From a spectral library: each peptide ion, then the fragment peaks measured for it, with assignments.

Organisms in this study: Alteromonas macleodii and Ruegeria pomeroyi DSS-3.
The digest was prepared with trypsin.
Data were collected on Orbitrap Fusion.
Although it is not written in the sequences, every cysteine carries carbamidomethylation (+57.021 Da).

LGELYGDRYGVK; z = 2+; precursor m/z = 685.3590
#1 (1256.627, 14) "y11"
#2 (1240.596, 6)
#3 (1223.583, 19)
#4 (1199.603, 5) "y10"
#5 (1195.589, 27)
#6 (1185.554, 5)
#7 (1124.505, 36)
#8 (1109.542, 18)
#9 (1108.536, 18)
#10 (1070.563, 21) "y9"
#11 (1007.487, 8)
#12 (999.584, 9)
#13 (977.432, 64)
#14 (957.478, 59) "y8"
#15 (940.468, 6)
#16 (892.464, 15)
#17 (856.461, 9)
#18 (839.438, 7)
#19 (829.385, 9)
#20 (816.386, 5)
#21 (794.417, 48) "y7"
#22 (793.308, 7)
#23 (779.379, 35)
#24 (749.355, 6)
#25 (692.346, 19)
#26 (675.818, 8)
#27 (675.320, 8)
#28 (666.318, 8)
#29 (635.328, 5)
#30 (628.816, 15) "y11++"
#31 (622.369, 14) "y5"
#32 (600.307, 7) "y10++"
#33 (535.784, 10) "y9++"
#34 (486.250, 14)
#35 (479.245, 5) "y8++"
#36 (459.156, 7)
#37 (458.169, 9)
#38 (441.143, 6)
#39 (428.736, 100)
#40 (418.198, 6)
#41 (413.238, 8) "b4"
#42 (396.235, 10)
#43 (393.250, 8)
#44 (385.244, 6) "a4"
#45 (315.688, 6)
#46 (300.155, 69) "b3"
#47 (272.160, 8) "a3"
#48 (249.159, 5)
#49 (246.181, 15) "y2"
#50 (243.133, 8)
#51 (242.096, 6)
#52 (232.111, 8)
#53 (217.082, 8)
#54 (215.139, 9)
#55 (214.101, 11)
#56 (201.123, 5)
#57 (197.128, 6)
#58 (187.071, 11)
#59 (185.128, 9)
#60 (184.108, 13)
#61 (175.119, 19)
#62 (171.113, 33) "b2"
#63 (167.081, 16)
#64 (157.133, 17)
Confidence: 0.99

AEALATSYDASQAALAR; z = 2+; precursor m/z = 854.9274
#1 (1509.755, 3)
#2 (1508.752, 3)
#3 (1438.732, 5) "y14 13C"
#4 (1437.720, 4) "y14"
#5 (1332.616, 4) "b14-H2O"
#6 (1324.647, 52) "y13"
#7 (1306.632, 11) "y13-H2O"
#8 (1253.611, 70) "y12"
#9 (1246.625, 3)
#10 (1245.641, 5)
#11 (1244.655, 7)
#12 (1236.586, 4) "y12-NH3"
#13 (1235.588, 4)
#14 (1217.564, 4)
#15 (1152.560, 55) "y11"
#16 (1106.585, 3)
#17 (1105.598, 7)
#18 (1065.530, 36) "y10"
#19 (1057.530, 14)
#20 (902.468, 43) "y9"
#21 (890.465, 3)
#22 (804.380, 4)
#23 (787.440, 40) "y8"
#24 (716.404, 17) "y7"
#25 (691.307, 7)
#26 (629.378, 8) "y6"
#27 (590.258, 10)
#28 (539.278, 4) "b6-H2O"
#29 (501.316, 10) "y5"
#30 (468.243, 3)
#31 (456.243, 8) "b5"
#32 (442.192, 3)
#33 (430.278, 9) "y4"
#34 (429.153, 3)
#35 (428.249, 6) "a5"
#36 (411.227, 5)
#37 (385.208, 16) "b4"
#38 (367.194, 4) "b4-H2O"
#39 (359.240, 10) "y3"
#40 (357.212, 18) "a4"
#41 (355.159, 3)
#42 (343.161, 13)
#43 (341.144, 3)
#44 (340.186, 6)
#45 (339.202, 7)
#46 (327.201, 4) "internal AALA"
#47 (314.169, 6) "internal EAL"
#48 (298.139, 5)
#49 (296.160, 5) "internal EAL-H2O"
#50 (272.124, 100) "b3"
#51 (268.164, 4)
#52 (256.165, 12) "internal ALA"
#53 (254.112, 3) "b3-H2O"
#54 (246.156, 10) "y2"
#55 (227.101, 5)
#56 (214.118, 3)
#57 (211.143, 3)
#58 (201.087, 75) "b2"
#59 (186.122, 5)
#60 (185.128, 17) "internal AL"
#61 (175.119, 20) "y1"
#62 (173.092, 19) "a2"
#63 (157.133, 10) "internal AL-CO"
#64 (155.081, 6)
Confidence: 0.99

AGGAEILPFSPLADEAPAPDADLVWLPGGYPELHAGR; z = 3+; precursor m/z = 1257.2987
#1 (2234.101, 4)
#2 (2231.117, 10) "y21"
#3 (2065.002, 5)
#4 (2063.042, 6) "y19"
#5 (2006.995, 4)
#6 (1850.953, 5) "y17"
#7 (1707.843, 6) "b18"
#8 (1706.835, 4)
#9 (1664.884, 5) "y15"
#10 (1607.767, 4)
#11 (1579.785, 8) "y30++"
#12 (1552.806, 6) "y14 13C"
#13 (1551.805, 5) "y14"
#14 (1539.761, 4) "b16"
#15 (1494.672, 5)
#16 (1452.736, 23) "y13"
#17 (1414.708, 5)
#18 (1266.657, 17) "y12"
#19 (1153.574, 100) "y11"
#20 (1136.551, 3) "y11-NH3"
#21 (1096.528, 5)
#22 (1056.523, 6) "y10"
#23 (943.481, 5) "b10"
#24 (928.440, 10)
#25 (857.407, 4)
#26 (779.411, 21) "y7"
#27 (728.358, 6)
#28 (612.334, 18) "b7"
#29 (611.303, 4) "internal PDADLV"
#30 (597.286, 4) "internal PLADEA"
#31 (594.326, 5) "b7-H2O"
#32 (584.339, 10) "a7"
#33 (577.291, 14) "y11++"
#34 (567.317, 6)
#35 (567.239, 7) "internal PAPDAD"
#36 (553.321, 5) "y5"
#37 (541.301, 4)
#38 (523.289, 3)
#39 (512.233, 4) "internal PDADL"
#40 (499.251, 33) "b6"
#41 (481.240, 7) "b6-H2O"
#42 (471.256, 16) "a6"
#43 (454.229, 15)
#44 (440.236, 6) "y4"
#45 (428.214, 6)
#46 (410.203, 9)
#47 (399.151, 13) "internal PDAD"
#48 (397.208, 8) "internal PLAD"
#49 (386.166, 21) "b5"
#50 (370.208, 4)
#51 (368.156, 8) "b5-H2O"
#52 (358.172, 4) "a5"
#53 (347.171, 4)
#54 (341.145, 4)
#55 (332.160, 5) "internal PFS"
#56 (325.187, 6) "internal LPGG"
#57 (315.129, 6) "internal GGAE"
#58 (303.177, 6) "y3"
#59 (297.119, 4)
#60 (257.124, 8) "b4"
#61 (232.140, 4) "y2"
#62 (229.130, 6) "a4"
#63 (186.087, 8) "b3"
#64 (159.092, 4) "imm. W"
Confidence: 0.99

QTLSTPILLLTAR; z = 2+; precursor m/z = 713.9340
#1 (1298.802, 4) "y12"
#2 (1267.604, 19)
#3 (1197.754, 31) "y11"
#4 (1139.504, 4)
#5 (1084.672, 40) "y10"
#6 (1048.654, 6)
#7 (997.639, 19) "y9"
#8 (953.614, 4)
#9 (921.476, 10)
#10 (896.591, 100) "y8"
#11 (799.537, 7) "y7"
#12 (708.363, 3)
#13 (704.928, 21) "precursor-H2O++"
#14 (699.339, 4)
#15 (695.921, 4)
#16 (686.459, 16) "y6"
#17 (685.386, 11)
#18 (634.806, 6)
#19 (634.304, 5)
#20 (573.371, 12) "y5"
#21 (513.266, 4) "b5-H2O"
#22 (496.242, 5)
#23 (495.254, 5)
#24 (479.676, 7)
#25 (477.243, 4)
#26 (470.152, 5)
#27 (460.289, 12) "y4"
#28 (448.799, 8) "y8++"
#29 (417.258, 4)
#30 (412.217, 5) "b4-H2O"
#31 (395.192, 8)
#32 (394.208, 6)
#33 (347.203, 8) "y3"
#34 (345.160, 6)
#35 (343.197, 9) "b3"
#36 (326.168, 4) "b3-NH3"
#37 (325.187, 15) "b3-H2O"
#38 (324.228, 7) "internal PIL"
#39 (317.166, 6)
#40 (315.166, 12)
#41 (308.159, 9)
#42 (307.176, 8)
#43 (298.139, 5)
#44 (280.165, 6)
#45 (235.107, 3)
#46 (230.113, 18) "b2"
#47 (227.101, 4)
#48 (213.086, 6) "b2-NH3"
#49 (212.103, 25) "b2-H2O"
#50 (211.144, 7) "internal PI"
#51 (202.118, 7) "a2"
#52 (202.082, 27)
#53 (201.123, 4) "internal LS"
#54 (194.092, 8)
#55 (187.144, 4)
#56 (185.164, 5)
#57 (185.092, 11)
#58 (184.108, 11)
#59 (183.149, 10) "internal PI-CO"
#60 (183.113, 5) "internal LS-H2O"
#61 (175.119, 12) "y1"
#62 (173.128, 4) "internal LS-CO"
#63 (171.076, 10)
#64 (159.092, 4)
Confidence: 0.99